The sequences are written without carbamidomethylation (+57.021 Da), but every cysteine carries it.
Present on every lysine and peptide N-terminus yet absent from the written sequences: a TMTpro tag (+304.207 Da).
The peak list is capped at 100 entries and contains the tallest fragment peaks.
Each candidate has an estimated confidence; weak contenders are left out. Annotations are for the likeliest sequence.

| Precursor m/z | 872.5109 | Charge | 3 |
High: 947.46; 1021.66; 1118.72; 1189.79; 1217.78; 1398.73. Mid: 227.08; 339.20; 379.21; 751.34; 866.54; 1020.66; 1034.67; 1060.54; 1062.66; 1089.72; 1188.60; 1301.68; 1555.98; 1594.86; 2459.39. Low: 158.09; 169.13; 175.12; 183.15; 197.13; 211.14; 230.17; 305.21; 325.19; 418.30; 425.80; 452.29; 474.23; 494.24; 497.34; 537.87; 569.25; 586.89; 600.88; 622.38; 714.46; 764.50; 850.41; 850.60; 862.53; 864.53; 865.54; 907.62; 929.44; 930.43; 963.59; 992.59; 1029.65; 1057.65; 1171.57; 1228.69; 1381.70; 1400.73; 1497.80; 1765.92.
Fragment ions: 175.12 is y1+, 379.21 is y3+, 494.24 is y4+, 751.34 is y7+, 850.41 is y8+, 947.46 is y9+, 474.23 is y9++, 1060.54 is y10+, 1188.60 is y11+, 1301.68 is y12+, 1398.73 is y13+, 1497.80 is y14+, 1594.86 is y15+, 1765.92 is y17+, 418.30 is b1+, 850.60 is b2+, 425.80 is b2++, 907.62 is b3+, 1021.66 is b4+, 1118.72 is b5+, 1217.78 is b6+, 714.46 is b8++, 1555.98 is b9+, 158.09 is y1-NH3+, 929.44 is y9-H2O+, 930.43 is y9-NH3+, 1171.57 is y11-NH3+, 1381.70 is y13-NH3+, 600.88 is b6-NH3++, 1189.79 is a6+, 169.13 is internal PV-CO, 183.15 is internal PI-CO, 197.13 is internal PV, 211.14 is internal PI, 325.19 is internal PVGA, 339.20 is internal PIQ, 452.29 is internal PIQI, 569.25 is internal PVGAED, 305.21 is whole tag
Shortlist:
1. LKGNPVPIQIPVGAEDGFR | 99%
Chemical formula: C107[13C]14H197N27[15N]4O32
Precursor error: +0.6 ppm
Intensity explained: 84%
Bond coverage: 15 of 18
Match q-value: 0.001
Neutral mass: 2614.511 Da

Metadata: Digestion: trypsin. The mass spectrometer used for acquisition was Orbitrap Exploris 480. Processing: isotope clusters collapsed and converted to charge 1; other peaks left as measured.